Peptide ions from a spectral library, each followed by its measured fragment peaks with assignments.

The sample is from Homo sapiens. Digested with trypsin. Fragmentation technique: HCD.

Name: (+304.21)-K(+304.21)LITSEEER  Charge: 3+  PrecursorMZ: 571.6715
158.092	22% [y1-NH3]
175.119	98% [y1]
196.144	11%
224.139	7%
227.841	17%
230.170	26%
233.180	8%
269.124	8%
304.161	63% [y2]
305.213	14% [intact tag]
323.224	16%
369.261	11% [b1++]
388.288	6%
425.261	24%
425.803	19% [b2++]
433.203	19% [y3]
451.319	7%
482.345	17% [b3++]
489.653	8%
532.869	6% [b4++]
538.941	14%
539.315	51%
545.318	6%
545.654	11%
565.668	7% [p-H2O+++]
576.384	8% [b5++]
626.909	6%
640.905	21% [b6++]
649.278	9% [y5]
705.427	30% [b7++]
728.400	10%
728.902	11%
731.410	12%
740.915	9%
742.421	12%
750.324	24% [y6]
769.946	13% [b8++]
770.934	6%
775.939	40%
776.437	70%
776.935	100%
778.441	62%
778.941	86%
779.443	91%
790.935	6%
793.441	7%
811.402	6%
863.407	16% [y7]
976.493	19% [y8]
1320.684	6%
1374.703	6%
1385.736	7%
1388.728	19%
1390.726	33%
1392.728	37%
1396.747	13%
1398.747	34%
1400.753	32%
1402.761	39%
1404.764	36%
1421.726	7%
1426.739	6%
1428.757	7%
1430.754	6%
Estimated confidence: confident

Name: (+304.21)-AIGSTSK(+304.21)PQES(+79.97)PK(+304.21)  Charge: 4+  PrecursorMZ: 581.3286
120.080	49%
125.071	8%
136.075	21%
143.118	15%
159.091	17%
175.119	19%
226.118	8%
227.842	19%
230.170	28%
233.180	11%
242.150	7%
305.213	51% [intact tag]
323.224	28%
364.565	7%
367.729	10%
376.251	12% [b1]
388.287	37%
406.261	7%
440.282	9%
451.318	100% [y1]
457.166	9%
461.301	7%
471.296	7%
486.277	9% [y6-H3PO4++]
489.334	9% [b2]
497.623	21%
500.308	12%
526.188	9%
530.283	11%
535.264	7% [y6++]
546.357	14% [b3]
548.371	60% [y2]
552.366	10%
556.833	11% [p-H3PO4++++]
557.085	77%
557.336	47%
559.989	35%
561.588	29%
561.838	24%
561.889	9%
564.354	6%
569.324	7%
598.387	8%
613.390	10%
613.860	7%
627.388	22% [b7++]
637.397	32%
642.874	17%
688.733	22%
690.402	23%
694.736	12%
696.407	9%
721.727	8%
723.730	12%
734.450	21%
745.931	26%
754.932	7%
761.416	8%
762.502	9%
794.918	8%
952.026	7%
953.025	12%
956.035	6%
957.037	8%
Estimated confidence: confident